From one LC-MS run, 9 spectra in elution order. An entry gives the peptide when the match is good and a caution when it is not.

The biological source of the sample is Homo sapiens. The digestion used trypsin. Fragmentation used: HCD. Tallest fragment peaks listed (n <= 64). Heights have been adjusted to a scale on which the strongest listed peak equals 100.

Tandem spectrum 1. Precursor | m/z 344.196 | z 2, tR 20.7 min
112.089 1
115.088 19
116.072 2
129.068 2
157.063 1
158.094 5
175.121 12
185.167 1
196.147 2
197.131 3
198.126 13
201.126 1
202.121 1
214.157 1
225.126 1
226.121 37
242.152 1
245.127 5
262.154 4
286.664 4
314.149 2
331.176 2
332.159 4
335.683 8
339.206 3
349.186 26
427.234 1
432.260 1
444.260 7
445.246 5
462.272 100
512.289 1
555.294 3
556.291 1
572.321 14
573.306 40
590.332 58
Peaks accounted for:
ion	m/z
y1	175.12
y2	262.15
y3	349.19
y4	462.27
y5	590.33
b2	226.12
b3	339.21
y1-NH3	158.09
y2-NH3	245.13
y3-H2O	331.18
y3-NH3	332.16
y4-H2O	444.26
y4-NH3	445.25
y5-H2O	572.32
y5-NH3	573.31
y5-H2O²⁺	286.66
a2	198.13
precursor-NH3²⁺	335.68
int LS	201.13
int QL-CO	214.16
int QL	242.15
immonium R-NH3	112.09
Top candidate: PQLSSR, 98%
Precursor neutral mass: 686.377 Da
Order taken from the database: none

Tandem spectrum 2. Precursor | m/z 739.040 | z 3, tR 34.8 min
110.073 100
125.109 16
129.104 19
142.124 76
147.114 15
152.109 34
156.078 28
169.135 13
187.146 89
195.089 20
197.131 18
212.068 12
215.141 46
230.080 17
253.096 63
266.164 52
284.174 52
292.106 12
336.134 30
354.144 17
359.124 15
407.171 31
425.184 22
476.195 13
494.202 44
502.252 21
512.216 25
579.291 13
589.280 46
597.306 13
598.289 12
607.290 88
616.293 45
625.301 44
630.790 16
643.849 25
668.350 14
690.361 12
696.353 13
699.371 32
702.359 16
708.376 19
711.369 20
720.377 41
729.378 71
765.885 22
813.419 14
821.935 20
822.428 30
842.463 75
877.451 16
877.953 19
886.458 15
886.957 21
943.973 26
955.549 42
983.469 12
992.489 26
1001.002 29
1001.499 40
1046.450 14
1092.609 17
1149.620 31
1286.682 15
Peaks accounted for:
ion	m/z
y1	147.11
y2	284.17
y4	502.25
y5	616.29
y6	729.38
y7	842.46
y8	955.55
y9	1092.61
y11	1286.68
y11²⁺	643.85
y12²⁺	708.38
y13²⁺	765.89
y14²⁺	822.43
y15²⁺	886.96
y16²⁺	943.97
y17²⁺	1001.00
b2	215.14
b11²⁺	630.79
y1-H2O	129.10
y2-H2O	266.16
y6-H2O	711.37
y12-H2O²⁺	699.37
y14-H2O²⁺	813.42
y15-H2O²⁺	877.95
y17-NH3²⁺	992.49
b2-H2O	197.13
a2	187.15
int HG	195.09
immonium H	110.07
y17²⁺ iso1	1001.50
Top candidate: LTNNELDQ[+0.9840]HGHIILNSMHK, 85% / LTNN[+0.9840]ELDQHGHIILNSMHK, 10%
Positional isomers that this scan does not fully resolve.
From protein: T-box transcription factor TBX20 (TBX20, Q9UMR3)
Precursor neutral mass: 2214.098 Da
Order taken from the database: L1-T2, H9-G10, S16-M17

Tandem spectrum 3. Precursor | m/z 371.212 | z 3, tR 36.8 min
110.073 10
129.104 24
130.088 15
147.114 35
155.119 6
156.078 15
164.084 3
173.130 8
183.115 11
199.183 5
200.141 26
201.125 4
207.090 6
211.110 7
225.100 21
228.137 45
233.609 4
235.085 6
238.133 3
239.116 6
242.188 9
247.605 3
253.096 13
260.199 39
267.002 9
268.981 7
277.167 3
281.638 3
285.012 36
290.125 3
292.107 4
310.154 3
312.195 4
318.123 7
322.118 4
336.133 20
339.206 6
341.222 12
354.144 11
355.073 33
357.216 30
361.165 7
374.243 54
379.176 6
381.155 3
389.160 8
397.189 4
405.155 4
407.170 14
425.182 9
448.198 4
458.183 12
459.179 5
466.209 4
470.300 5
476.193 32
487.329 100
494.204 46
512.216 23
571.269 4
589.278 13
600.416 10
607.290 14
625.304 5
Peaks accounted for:
ion	m/z
y1	147.11
y2	260.20
y3	374.24
y4	487.33
y5	600.42
b2	253.10
b3	354.14
b4	425.18
b5	512.22
b6	625.30
y1-H2O	129.10
y1-NH3	130.09
y2-H2O	242.19
y3-NH3	357.22
y4-NH3	470.30
b2-H2O	235.09
b3-H2O	336.13
b4-H2O	407.17
b5-H2O	494.20
b5-H2O²⁺	247.61
b6-H2O	607.29
a2	225.10
a4	397.19
int SL-CO	173.13
int SL-H2O	183.12
int LN-CO	200.14
int SL	201.13
int LN	228.14
int HT	239.12
int HTA	310.15
int LLN	341.22
immonium H	110.07
Top candidate: DHTASLLNLK, 99%
From protein: T-box transcription factor TBX20 (TBX20, Q9UMR3)
Precursor neutral mass: 1110.614 Da
Order taken from the database: D1-H2

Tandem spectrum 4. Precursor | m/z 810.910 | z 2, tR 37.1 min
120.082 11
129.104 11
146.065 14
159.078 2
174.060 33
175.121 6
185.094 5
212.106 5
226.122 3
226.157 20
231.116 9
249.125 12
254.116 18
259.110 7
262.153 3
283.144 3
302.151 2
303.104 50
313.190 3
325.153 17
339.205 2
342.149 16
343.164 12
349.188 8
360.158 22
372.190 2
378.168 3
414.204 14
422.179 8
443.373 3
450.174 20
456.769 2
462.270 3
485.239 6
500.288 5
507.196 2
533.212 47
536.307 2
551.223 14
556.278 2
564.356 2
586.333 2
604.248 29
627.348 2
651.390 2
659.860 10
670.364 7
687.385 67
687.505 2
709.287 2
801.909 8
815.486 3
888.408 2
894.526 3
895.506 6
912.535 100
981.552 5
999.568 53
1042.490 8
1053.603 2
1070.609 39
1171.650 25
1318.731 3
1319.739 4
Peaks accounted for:
ion	m/z
y1	175.12
y2	262.15
y3	349.19
y4	462.27
y6	687.39
y7	815.49
y8	912.54
y8²⁺	456.77
y9	999.57
y9²⁺	500.29
y10	1070.61
y11	1171.65
y11²⁺	586.33
y12	1318.73
y12²⁺	659.86
b1	174.06
b2	303.10
b3	450.17
b4	551.22
b6	709.29
y6-NH3	670.36
y8-H2O	894.53
y8-NH3	895.51
y9-H2O	981.55
b4-H2O	533.21
b5-H2O	604.25
a1	146.07
a3	422.18
precursor-H2O²⁺	801.91
int AS	159.08
int SP	185.09
int PQ	226.12
int PK	226.16
int FT-H2O	231.12
int FT	249.13
int SPK	313.19
int PQL	339.21
int EFT-H2O	360.16
int EFT	378.17
int PKPQL	564.36
int PKPQLS	651.39
immonium F	120.08
y12 iso1	1319.74
Top candidate: [+42.0106]-MEFTASPKPQLSSR, 99%
From protein: T-box transcription factor TBX20 (TBX20, Q9UMR3)
Precursor neutral mass: 1619.805 Da
Order taken from the database: P9-Q10

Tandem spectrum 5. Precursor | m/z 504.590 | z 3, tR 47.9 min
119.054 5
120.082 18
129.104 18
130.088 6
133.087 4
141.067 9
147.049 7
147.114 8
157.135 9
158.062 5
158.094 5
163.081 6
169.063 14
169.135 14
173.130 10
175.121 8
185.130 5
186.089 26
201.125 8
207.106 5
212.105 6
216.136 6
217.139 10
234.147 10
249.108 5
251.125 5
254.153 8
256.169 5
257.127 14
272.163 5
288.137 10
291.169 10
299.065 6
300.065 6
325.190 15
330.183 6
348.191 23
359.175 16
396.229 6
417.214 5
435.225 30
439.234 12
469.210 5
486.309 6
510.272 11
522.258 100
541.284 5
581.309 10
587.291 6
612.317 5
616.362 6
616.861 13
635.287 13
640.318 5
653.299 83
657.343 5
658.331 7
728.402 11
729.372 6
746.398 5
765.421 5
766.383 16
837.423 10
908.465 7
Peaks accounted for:
ion	m/z
y1	147.11
y2	234.15
y3	291.17
y4	348.19
y5	435.23
y6	522.26
y7	653.30
y8	766.38
y9	837.42
y10	908.47
b2	186.09
b3	257.13
b8	746.40
y1-H2O	129.10
y1-NH3	130.09
y2-H2O	216.14
y4-H2O	330.18
y5-H2O	417.21
y7-H2O	635.29
b2-NH3	169.06
b6-NH3	587.29
b7-H2O	657.34
b7-NH3	658.33
a2	158.09
int IA-CO	157.14
int SI-CO	173.13
int IA	185.13
int SI	201.13
int SIA-H2O	254.15
int IAA	256.17
int SIA	272.16
immonium F	120.08
Top candidate: ANAFSIAALMSSGGSK, 90%
From protein: T-box transcription factor TBX20 (TBX20, Q9UMR3)
Precursor neutral mass: 1510.748 Da
Order taken from the database: A1-N2, F4-I6

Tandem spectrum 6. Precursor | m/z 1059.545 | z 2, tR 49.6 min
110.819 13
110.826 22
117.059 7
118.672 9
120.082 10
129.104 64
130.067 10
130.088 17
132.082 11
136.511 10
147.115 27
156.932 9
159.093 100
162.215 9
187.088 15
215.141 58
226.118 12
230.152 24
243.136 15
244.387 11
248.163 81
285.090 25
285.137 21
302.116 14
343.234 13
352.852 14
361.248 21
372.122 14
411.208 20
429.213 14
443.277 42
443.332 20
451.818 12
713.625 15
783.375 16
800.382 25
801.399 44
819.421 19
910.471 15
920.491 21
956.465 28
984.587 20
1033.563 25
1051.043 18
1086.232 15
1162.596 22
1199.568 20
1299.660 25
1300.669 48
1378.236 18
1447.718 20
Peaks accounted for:
ion	m/z
y1	147.12
y2	248.16
y3	361.25
b2	243.14
b3	429.21
y1-H2O	129.10
y1-NH3	130.09
y2-H2O	230.15
y3-H2O	343.23
b3-H2O	411.21
a2	215.14
precursor-NH3²⁺	1051.04
int KRGT	443.28
immonium F	120.08
immonium W	159.09
Top candidate: ELWDQFHKRGTEMVITK, 90%
From protein: T-box transcription factor TBX3 (TBX3, O15119)
Precursor neutral mass: 2117.075 Da
Order taken from the database: E1-L2, D4-V14

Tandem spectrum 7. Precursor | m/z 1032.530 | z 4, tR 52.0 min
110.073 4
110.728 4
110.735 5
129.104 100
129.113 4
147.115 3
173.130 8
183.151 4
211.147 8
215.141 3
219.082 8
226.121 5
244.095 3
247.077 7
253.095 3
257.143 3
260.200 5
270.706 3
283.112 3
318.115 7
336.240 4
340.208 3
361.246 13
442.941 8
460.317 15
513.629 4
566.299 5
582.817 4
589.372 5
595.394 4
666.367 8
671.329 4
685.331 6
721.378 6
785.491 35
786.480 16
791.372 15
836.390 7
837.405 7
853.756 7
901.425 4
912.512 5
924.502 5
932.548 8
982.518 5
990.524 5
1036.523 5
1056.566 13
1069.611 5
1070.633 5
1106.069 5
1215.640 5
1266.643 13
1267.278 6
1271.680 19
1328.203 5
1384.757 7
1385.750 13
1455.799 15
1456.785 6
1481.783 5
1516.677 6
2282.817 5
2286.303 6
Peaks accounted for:
ion	m/z
y1	147.12
y2	260.20
y3	361.25
y4	460.32
y7	785.49
y8	932.55
y9	1069.61
y11	1271.68
y12	1384.76
y13	1455.80
y22²⁺	1215.64
y23³⁺	853.76
b9	912.51
b11²⁺	582.82
y1-H2O	129.10
y18-H2O²⁺	990.52
a2	173.13
immonium H	110.07
Top candidate: SLKPQSATVHDFQEEFGLDQ[+0.9840]TQALAISDHFPVEVTLK, 25% / SLKPQSATVHDFQEEFGLDQTQ[+0.9840]ALAISDHFPVEVTLK, 25% / SLKPQSATVHDFQEEFGLDQTQALAISDHFPVEVTLK via the M+1 peak, 20% / SLKPQSATVHDFQ[+0.9840]EEFGLDQTQALAISDHFPVEVTLK, 15%
From protein: Deoxyribonuclease-1-like 2 (DNASE1L2, Q92874)
Precursor neutral mass: 4126.091 Da

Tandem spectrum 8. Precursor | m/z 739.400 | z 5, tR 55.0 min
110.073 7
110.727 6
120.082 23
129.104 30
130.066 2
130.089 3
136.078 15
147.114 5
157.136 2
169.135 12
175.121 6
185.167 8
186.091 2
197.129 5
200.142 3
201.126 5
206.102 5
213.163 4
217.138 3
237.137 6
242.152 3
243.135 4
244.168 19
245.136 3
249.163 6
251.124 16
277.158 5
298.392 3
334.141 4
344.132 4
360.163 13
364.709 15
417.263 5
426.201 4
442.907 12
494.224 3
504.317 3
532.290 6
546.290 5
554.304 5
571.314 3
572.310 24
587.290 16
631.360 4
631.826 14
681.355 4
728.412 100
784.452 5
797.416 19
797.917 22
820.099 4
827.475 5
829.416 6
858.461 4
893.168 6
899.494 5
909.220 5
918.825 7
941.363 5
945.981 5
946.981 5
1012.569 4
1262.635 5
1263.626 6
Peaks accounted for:
ion	m/z
y1	175.12
y3	417.26
y4	532.29
y5	631.36
y6	728.41
y6²⁺	364.71
y7	827.48
y22³⁺	820.10
b14²⁺	797.42
b17²⁺	945.98
b12-H2O²⁺	681.36
int LMD	360.16
int PVDN	426.20
immonium F	120.08
immonium Y	136.08
b14²⁺ iso1	797.92
Top candidate: RMFPTIRVSFSGVDPEAKYIVLMDIVPVDNKR, 90%
From protein: T-box transcription factor TBX20 (TBX20, Q9UMR3)
Precursor neutral mass: 3691.964 Da
Order taken from the database: R1-F10, S11-D14, P15-A17, K18-I25, N30-K31

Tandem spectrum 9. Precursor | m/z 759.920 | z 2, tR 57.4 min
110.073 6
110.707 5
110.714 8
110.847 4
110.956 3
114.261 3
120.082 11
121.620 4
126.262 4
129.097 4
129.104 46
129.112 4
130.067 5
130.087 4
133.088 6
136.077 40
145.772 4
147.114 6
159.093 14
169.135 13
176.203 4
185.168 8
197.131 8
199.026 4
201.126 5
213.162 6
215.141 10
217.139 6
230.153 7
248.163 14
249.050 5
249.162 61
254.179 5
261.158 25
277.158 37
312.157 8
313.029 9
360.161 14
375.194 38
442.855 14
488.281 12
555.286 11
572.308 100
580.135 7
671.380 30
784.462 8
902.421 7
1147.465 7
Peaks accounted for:
ion	m/z
y1	147.11
y2	261.16
y5	572.31
y6	671.38
y7	784.46
b2	277.16
y1-H2O	129.10
y1-NH3	130.09
y5-NH3	555.29
a2	249.16
int VP-CO	169.14
int IV-CO	185.17
int VP	197.13
int IV	213.16
int PVD	312.16
int LMD	360.16
immonium Y	136.08
Top candidate: YIVLMDIVPVDNK, 99%
From protein: T-box transcription factor TBX20 (TBX20, Q9UMR3)
Precursor neutral mass: 1517.825 Da
Order taken from the database: Y1-I2, V3-D6, P9-D11